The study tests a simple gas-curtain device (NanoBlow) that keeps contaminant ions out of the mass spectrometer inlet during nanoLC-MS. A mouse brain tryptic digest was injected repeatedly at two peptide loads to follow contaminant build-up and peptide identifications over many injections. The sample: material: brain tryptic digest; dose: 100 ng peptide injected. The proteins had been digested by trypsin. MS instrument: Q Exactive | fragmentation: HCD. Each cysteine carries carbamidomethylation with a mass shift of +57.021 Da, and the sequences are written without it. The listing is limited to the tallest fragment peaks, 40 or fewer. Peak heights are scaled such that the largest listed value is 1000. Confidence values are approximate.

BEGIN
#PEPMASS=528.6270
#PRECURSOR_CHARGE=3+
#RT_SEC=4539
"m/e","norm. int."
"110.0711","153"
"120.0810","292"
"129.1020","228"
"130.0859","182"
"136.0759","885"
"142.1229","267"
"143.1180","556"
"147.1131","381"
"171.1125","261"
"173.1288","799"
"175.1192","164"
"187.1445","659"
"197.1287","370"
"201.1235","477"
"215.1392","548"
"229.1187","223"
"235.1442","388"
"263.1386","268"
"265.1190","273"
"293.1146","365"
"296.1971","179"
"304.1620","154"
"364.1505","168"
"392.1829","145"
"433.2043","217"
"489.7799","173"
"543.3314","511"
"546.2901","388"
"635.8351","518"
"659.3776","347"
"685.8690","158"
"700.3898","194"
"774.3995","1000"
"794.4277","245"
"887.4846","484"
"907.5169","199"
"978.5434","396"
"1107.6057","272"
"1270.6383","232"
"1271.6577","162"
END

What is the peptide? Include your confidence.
{"ITVYEALNHPWLK": "99%"}

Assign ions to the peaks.
110.0711 -> imm(H), 129.1020 -> y1-H2O, 130.0859 -> y1-NH3, 136.0759 -> imm(Y), 147.1131 -> y1, 173.1288 -> int(TV-CO), 187.1445 -> a2, 197.1287 -> b2-H2O, 201.1235 -> int(TV), 215.1392 -> b2, 235.1442 -> int(VY-CO), 263.1386 -> int(VY), 265.1190 -> int(YE-CO), 293.1146 -> int(YE), 296.1971 -> b3-H2O, 364.1505 -> int(YEA), 392.1829 -> int(VYE), 489.7799 -> y8²⁺, 543.3314 -> y4, 635.8351 -> y10²⁺, 794.4277 -> y6, 907.5169 -> y7, 978.5434 -> y8, 1107.6057 -> y9, 1270.6383 -> y10
Probably mixed in: GIIDLIEER, 2+, precursor 529.30. Ions: 171.1125 -> b2, 175.1192 -> y1, 304.1620 -> y2, 433.2043 -> y3, 546.2901 -> y4, 659.3776 -> y5, 774.3995 -> y6, 887.4846 -> y7